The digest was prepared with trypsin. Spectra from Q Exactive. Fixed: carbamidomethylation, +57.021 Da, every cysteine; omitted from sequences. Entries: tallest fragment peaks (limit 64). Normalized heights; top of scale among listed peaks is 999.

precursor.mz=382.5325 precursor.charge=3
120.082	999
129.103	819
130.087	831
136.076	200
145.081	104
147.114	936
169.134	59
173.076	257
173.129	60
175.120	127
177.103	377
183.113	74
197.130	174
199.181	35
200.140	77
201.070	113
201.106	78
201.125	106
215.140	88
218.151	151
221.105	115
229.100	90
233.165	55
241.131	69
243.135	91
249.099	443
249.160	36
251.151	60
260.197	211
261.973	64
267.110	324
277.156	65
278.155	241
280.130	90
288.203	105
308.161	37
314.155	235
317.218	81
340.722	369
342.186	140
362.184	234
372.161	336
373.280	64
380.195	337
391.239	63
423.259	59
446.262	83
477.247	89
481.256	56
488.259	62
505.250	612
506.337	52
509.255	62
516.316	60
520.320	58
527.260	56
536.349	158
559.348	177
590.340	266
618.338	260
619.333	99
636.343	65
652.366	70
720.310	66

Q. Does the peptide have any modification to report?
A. No, none to report.

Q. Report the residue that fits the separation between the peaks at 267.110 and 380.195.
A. Difference 113.085, in line with leucine or isoleucine (L/I) (residue mass 113.084).

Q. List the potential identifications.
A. EHLFNNLMK
ID confidence: confident
Competing matches: nothing close

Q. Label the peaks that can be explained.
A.
120.082,imm. F
129.103,y1-H2O
130.087,y1-NH3
147.114,y1
249.099,b2-H2O
267.110,b2
278.155,y2
362.184,b3-H2O
380.195,b3
391.239,y3
488.259,y4-NH3
509.255,b4-H2O
527.260,b4
619.333,y5

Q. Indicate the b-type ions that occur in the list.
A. b2, b3 and b4.

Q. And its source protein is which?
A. Probable protein phosphatase 2C 76 (At5g53140, Q94AT1), residues 150 to 158 (not unique: other genes encoding it, 1).